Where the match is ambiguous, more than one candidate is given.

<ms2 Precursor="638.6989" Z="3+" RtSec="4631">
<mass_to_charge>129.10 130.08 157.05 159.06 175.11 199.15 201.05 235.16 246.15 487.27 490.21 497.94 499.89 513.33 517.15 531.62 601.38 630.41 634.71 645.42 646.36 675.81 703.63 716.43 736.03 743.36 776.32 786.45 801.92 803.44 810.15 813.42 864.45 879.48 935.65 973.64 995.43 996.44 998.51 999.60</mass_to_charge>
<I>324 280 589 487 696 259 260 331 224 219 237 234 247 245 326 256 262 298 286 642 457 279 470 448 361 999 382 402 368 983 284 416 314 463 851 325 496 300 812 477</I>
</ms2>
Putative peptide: LRDLLMAQGLSASALGGLK
Assignment confidence: almost certain
PTMs: none
Formula: C83H148N24O25S
Calculated mass: 1913.0768 Da
Species: Mus musculus
Order taken from the database: R2-A7, S13-A14, L15-G16, G17-K19
Ion assignments: 803.44 -> y9, 998.51 -> b9, 645.42 -> y7, 159.06 -> y3 2+, 999.60 -> b9 13C, 716.43 -> y8, 813.42 -> b7, 973.64 -> y11, 129.10 -> y1-H2O, 601.38 -> y18 3+, 499.89 -> b9 2+, 487.27 -> y5

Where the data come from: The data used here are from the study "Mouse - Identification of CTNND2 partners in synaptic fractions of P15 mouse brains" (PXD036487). Organism(s): Mus musculus. Experimental condition: strain: Swiss; material: brain synaptic membrane fraction; time: postnatal day 15. Digest: trypsin. Instrument: Orbitrap Fusion (fragmentation by HCD). Fragment m/z values are accurate only to about 0.5.